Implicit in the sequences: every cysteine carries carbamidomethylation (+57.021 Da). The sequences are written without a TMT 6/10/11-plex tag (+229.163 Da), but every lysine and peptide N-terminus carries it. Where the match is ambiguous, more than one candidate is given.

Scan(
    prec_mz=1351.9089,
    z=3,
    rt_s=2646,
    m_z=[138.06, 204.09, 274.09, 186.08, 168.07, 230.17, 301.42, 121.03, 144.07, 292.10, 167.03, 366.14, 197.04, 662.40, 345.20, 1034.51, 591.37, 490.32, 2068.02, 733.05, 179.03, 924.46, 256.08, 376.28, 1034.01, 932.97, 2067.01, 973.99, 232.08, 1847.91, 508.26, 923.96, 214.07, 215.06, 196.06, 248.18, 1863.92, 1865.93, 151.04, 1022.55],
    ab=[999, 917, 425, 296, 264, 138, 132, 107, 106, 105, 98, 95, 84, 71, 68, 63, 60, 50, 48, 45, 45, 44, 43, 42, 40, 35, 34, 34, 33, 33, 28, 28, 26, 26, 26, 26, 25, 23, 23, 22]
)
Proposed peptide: DYGNYTCVATNK with an N-glycan of about 2190 Da, composition not settled
Certainty: very likely
Observed mass: 4052.705 Da
Marked peaks: 376.28 y1, 490.32 y2, 591.37 y3, 662.40 y4, 1022.55 y7, 345.20 b1, 508.26 b2, 138.06 ox HexNAc fragment, 144.07 ox HexNAc fragment, 168.07 ox HexNAc-2H2O, 186.08 ox HexNAc-H2O, 204.09 ox HexNAc, 274.09 ox NeuAc-H2O, 292.10 ox NeuAc, 366.14 ox HexHexNAc, 1034.01 Y1²⁺, 1863.92 Y0, 2067.01 Y1, 230.17 cleaved tag, 1034.51 Y1²⁺ isotope, 2068.02 Y1 isotope

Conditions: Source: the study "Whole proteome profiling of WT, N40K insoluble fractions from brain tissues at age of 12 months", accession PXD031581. Species sampled: Mus musculus. Hippocampus extracted with RIPA; insoluble pellet in 8 M urea/2% SDS, in-gel digestion, TMT labeling, basic pH RP-HPLC into 80 fractions, 2.5 h C18 nanoLC gradient, Q Exactive HF data-dependent MS/MS. Sample details: run type: fraction series; material: hippocampus; time: 12 months of age; extract: RIPA-insoluble fraction (8 M urea, 2% SDS); tmt mix: wild type and N40K transgenic; fraction: 33. Proteolysis was carried out with trypsin. How were the spectra acquired? On Q Exactive HF, using HCD.